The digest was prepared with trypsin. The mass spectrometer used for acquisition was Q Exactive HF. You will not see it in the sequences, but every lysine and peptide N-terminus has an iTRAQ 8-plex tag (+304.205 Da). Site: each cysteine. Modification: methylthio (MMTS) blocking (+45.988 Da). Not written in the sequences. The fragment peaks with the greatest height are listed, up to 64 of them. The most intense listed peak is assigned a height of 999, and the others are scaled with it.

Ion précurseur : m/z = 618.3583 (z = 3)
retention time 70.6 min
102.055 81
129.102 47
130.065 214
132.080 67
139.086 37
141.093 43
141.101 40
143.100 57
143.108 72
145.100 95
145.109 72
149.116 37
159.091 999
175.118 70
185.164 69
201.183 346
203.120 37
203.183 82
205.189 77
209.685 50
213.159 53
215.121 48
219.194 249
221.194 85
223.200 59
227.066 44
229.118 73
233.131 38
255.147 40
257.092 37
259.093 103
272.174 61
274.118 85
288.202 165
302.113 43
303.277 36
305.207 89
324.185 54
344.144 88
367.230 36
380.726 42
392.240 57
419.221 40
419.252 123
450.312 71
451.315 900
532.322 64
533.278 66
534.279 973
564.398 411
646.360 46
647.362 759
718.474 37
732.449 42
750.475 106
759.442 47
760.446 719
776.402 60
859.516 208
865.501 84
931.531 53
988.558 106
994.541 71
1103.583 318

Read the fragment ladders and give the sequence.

The precursor at m/z 618.3583 with charge 3+ has a neutral mass of 1852.053 Da.

y series (read from the C-terminus; start 19.018, water plus a proton):
y1 451.315: +432.297 = K(+304.21)
y2 564.398: +113.083 = L/I
y3 750.475: +186.077 = W
y4 865.501: +115.026 = D
y5 994.541: +129.040 = E
Subtracting the last y ion from MH+: 858.52 = a gap of unknown composition

From the N-terminus, the b series, with one proton (1.007) as its origin:
b1 419.252: +418.245 = N with the terminal +304.21
b2 534.279: +115.027 = D
b3 647.362: +113.083 = L/I
b4 760.446: +113.084 = L/I
b5 859.516: +99.070 = V
b6 988.558: +129.042 = E
b7 1103.583: +115.025 = D
The gap from the last b ion to the whole peptide (MH+, less water) is 731.47, which corresponds to a gap of unknown composition

Sequence matched: NDILVEDWLK (theoretical mass 1852.056 Da). The masses do not tell L from I, so that choice is not read from the ladders.

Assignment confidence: 99%
Annotated peaks: 102.055 (immonium E); 159.091 (immonium W); 185.164 (int LV-CO); 213.159 (int LV); 229.118 (int DI); 274.118 (int DW-CO); 302.113 (int DW); 344.144 (int VED); 367.230 (y3-NH3^2); 419.252 (b1); 451.315 (y1); 534.279 (b2); 564.398 (y2); 647.362 (b3); 732.449 (a4); 750.475 (y3); 760.446 (b4); 859.516 (b5); 865.501 (y4); 988.558 (b6); 994.541 (y5); 1103.583 (b7)